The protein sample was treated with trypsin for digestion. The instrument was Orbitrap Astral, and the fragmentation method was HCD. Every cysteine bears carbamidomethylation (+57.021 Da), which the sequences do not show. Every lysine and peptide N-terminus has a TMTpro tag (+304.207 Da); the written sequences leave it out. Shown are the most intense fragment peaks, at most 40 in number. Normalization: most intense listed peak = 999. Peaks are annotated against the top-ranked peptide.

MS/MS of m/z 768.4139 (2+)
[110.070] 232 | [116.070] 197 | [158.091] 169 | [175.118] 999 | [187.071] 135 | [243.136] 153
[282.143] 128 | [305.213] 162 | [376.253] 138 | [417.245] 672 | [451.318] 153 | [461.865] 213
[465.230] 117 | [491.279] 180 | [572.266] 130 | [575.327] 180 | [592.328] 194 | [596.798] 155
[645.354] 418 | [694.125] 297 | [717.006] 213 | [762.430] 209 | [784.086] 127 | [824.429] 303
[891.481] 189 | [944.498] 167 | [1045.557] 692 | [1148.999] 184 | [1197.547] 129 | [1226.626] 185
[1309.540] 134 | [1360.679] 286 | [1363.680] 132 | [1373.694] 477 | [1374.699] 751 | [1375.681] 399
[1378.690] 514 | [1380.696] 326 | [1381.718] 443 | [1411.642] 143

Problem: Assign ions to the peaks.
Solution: y1-NH3 158.091, y1 175.118, intact tag 305.213, b1 376.253, y3 417.245, b2 491.279, b3 592.328, y5 645.354, b5 762.430, b6 891.481, y8 944.498, y9 1045.557

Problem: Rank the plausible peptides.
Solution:
- ADTLGELDLER (very strong)

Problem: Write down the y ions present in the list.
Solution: y1, y3, y5, y8 and y9.

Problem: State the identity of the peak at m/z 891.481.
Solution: m/z 891.481 = b6; the first 6 residues (ADTLGE), charge 1+.

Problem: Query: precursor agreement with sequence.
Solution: Since the calculated m/z is 768.4154, the error works out to -2.0 ppm.